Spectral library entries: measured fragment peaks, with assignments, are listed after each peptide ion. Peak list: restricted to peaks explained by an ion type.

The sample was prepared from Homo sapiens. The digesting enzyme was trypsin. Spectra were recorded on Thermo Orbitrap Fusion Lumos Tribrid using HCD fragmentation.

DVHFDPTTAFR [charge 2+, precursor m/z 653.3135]
110.071, 47 (Imm-H)
120.080, 6 (Imm-F)
175.118, 8 (y1)
187.107, 6 (a2)
209.139, 2 (int. VH-CO)
237.133, 5 (int. VH)
257.138, 11 (int. HF-CO)
285.133, 10 (int. HF)
305.160, 3 (y2-NH3)
322.185, 1 (y2)
324.162, 2 (a3)
334.150, 13 (b3-H2O)
352.160, 31 (b3)
371.192, 3 (int. PTTA)
400.160, 9 (int. HFD)
494.270, 1 (y4)
499.229, 3 (b4)
546.265, 21 (y9++)
578.292, 2 (y5-NH3)
614.256, 6 (b5)
674.359, 4 (y6-H2O)
675.345, 3 (y6-NH3)
692.371, 100 (y6)
807.398, 17 (y7)
954.466, 19 (y8)
1091.516, 1 (y9)
ID confidence: confident, 99%

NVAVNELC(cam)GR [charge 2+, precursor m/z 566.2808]
84.044, 10 (Imm-E-H2O)
86.096, 56 (Imm-L/I)
87.055, 5 (a1)
102.054, 6 (Imm-E)
143.118, 11 (int. VA-CO)
158.092, 5 (y1-NH3)
171.113, 9 (int. VA)
175.119, 12 (y1)
186.123, 100 (a2)
214.118, 45 (b2)
216.096, 4 (int. NE-CO)
232.140, 4 (y2)
244.093, 4 (int. NE)
268.129, 7 (b3-NH3)
285.156, 25 (b3)
375.144, 6 (y3-NH3)
392.171, 10 (y3)
505.256, 16 (y4)
634.296, 8 (y5)
748.342, 38 (y6)
847.413, 26 (y7)
918.450, 40 (y8)
ID confidence: confident, 99%